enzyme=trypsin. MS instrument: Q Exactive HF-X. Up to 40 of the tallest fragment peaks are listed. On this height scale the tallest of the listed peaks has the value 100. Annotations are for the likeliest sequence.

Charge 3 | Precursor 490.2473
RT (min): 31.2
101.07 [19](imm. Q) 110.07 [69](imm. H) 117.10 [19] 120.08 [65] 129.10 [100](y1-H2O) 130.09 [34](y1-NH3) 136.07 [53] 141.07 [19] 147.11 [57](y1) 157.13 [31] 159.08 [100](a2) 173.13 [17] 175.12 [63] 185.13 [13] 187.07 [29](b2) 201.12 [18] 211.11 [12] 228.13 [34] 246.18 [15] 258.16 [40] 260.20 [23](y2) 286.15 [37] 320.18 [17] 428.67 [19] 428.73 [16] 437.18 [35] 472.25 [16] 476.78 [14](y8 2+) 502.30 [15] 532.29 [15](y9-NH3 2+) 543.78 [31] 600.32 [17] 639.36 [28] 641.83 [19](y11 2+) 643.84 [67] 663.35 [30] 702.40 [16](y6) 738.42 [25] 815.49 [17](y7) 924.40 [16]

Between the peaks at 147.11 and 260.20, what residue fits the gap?
The spacing of 113.09 matches leucine or isoleucine (L/I), whose residue mass is 113.08.

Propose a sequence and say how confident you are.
{"DASDQHIEDVVLK": "99%"}